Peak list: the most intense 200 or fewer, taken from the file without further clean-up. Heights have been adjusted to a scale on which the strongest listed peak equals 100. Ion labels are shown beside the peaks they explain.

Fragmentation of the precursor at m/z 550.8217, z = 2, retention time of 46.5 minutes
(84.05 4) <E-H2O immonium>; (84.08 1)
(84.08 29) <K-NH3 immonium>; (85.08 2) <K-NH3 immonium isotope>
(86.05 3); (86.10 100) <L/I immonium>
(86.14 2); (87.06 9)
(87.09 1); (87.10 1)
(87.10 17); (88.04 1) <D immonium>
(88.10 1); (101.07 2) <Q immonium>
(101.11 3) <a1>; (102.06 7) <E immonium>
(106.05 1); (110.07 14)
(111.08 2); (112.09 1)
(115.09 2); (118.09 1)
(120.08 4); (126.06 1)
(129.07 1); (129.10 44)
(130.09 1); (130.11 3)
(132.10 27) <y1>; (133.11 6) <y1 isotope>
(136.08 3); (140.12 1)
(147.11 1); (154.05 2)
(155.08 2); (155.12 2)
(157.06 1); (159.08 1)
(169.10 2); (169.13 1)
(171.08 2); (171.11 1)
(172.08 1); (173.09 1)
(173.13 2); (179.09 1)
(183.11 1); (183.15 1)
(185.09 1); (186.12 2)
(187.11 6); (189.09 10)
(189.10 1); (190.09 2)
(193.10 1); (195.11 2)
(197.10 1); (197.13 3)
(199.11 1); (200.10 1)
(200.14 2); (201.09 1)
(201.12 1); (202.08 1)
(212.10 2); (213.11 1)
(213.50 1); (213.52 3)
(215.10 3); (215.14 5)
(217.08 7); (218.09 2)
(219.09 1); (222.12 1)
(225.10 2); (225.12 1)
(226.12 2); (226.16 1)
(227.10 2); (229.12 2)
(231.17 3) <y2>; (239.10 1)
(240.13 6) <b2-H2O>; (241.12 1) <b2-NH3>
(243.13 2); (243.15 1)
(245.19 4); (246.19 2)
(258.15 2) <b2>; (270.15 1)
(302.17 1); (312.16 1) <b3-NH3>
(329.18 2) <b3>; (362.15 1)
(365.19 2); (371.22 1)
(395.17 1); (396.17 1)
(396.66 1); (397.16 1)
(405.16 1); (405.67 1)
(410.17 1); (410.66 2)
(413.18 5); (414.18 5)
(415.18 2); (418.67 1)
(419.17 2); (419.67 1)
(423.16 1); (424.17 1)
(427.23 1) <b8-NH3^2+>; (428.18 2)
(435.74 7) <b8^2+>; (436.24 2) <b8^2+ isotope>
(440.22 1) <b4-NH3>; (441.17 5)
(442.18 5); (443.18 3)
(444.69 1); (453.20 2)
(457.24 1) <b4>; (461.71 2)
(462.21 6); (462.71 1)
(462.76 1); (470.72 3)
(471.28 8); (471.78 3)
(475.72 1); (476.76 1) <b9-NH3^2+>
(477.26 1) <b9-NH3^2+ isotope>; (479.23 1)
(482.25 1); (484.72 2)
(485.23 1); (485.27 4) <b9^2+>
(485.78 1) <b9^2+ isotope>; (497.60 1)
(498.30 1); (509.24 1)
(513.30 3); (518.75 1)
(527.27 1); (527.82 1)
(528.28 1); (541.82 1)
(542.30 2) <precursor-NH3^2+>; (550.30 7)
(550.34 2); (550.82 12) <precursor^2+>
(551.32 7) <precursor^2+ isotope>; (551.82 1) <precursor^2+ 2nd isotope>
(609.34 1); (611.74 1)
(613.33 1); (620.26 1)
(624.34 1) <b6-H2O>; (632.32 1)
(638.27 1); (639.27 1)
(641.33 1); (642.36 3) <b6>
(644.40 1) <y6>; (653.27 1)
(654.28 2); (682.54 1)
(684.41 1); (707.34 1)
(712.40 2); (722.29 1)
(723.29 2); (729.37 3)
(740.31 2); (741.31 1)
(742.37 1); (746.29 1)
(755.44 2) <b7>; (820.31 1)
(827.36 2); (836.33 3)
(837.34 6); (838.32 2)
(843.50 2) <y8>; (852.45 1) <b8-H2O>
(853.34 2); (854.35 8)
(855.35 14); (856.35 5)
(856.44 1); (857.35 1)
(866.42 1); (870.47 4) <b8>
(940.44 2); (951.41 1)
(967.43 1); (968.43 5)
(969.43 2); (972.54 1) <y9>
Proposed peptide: KEAQGKIDVL
Est. probability: 99%
Modified residues: none; Formula: C48H85N13O16; Share of listed intensity explained: 38%; Bonds covered: 8 of 9; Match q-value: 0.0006; Taxon: Homo sapiens; Neutral mass: 1099.629 Da

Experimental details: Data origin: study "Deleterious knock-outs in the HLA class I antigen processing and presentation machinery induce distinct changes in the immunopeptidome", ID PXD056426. Sample species: Homo sapiens. Which protease was used? None; the peptides were measured undigested. Fragmentation by HCD; spectra measured on Q Exactive HF.